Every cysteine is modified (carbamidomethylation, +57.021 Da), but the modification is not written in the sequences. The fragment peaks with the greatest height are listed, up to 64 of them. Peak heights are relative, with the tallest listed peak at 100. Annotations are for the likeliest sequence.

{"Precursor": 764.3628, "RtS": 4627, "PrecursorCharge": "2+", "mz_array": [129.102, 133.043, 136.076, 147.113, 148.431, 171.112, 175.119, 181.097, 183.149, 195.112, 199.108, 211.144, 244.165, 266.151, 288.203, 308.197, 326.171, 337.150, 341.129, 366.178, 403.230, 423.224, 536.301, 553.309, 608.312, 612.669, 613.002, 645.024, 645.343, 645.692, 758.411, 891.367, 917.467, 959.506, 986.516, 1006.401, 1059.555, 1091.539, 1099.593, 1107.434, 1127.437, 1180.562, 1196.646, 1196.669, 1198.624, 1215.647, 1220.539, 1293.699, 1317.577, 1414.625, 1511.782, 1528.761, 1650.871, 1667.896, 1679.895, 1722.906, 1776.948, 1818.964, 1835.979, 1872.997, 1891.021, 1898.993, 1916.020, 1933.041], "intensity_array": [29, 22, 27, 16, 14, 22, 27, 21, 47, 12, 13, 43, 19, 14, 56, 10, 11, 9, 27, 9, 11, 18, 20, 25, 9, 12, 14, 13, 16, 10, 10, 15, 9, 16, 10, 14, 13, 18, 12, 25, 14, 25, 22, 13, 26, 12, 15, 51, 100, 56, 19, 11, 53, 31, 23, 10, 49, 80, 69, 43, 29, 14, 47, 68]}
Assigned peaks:
175.119: y1 +R
288.203: y2 +L
403.230: y3 +D
891.367: y7
1006.401: y8 +D
1107.434: y9 +T
1317.577: y11 +PL
1414.625: y12 +P
211.144: b2 +LP
308.197: b3 +P
183.149: a2
Best match: LPPLTDEDEDDLR
Reliability: 99%
Theoretical neutral mass: 1526.7100 Da
Protein: pyruvate kinase (g.37665, A0A1B6G4M4)
Protein positions: 222-234
Stretches of unproven order: E7-D10

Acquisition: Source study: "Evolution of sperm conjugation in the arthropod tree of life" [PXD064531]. Recorded for this sample: organism: Cuerna striata; material: spermatostyles (pooled from several males); extract: SDS-PAGE gel slice, in-gel tryptic digest; fraction: gel slice 2. Proteolytic enzyme: trypsin. Instrument for these spectra: Orbitrap Fusion Lumos.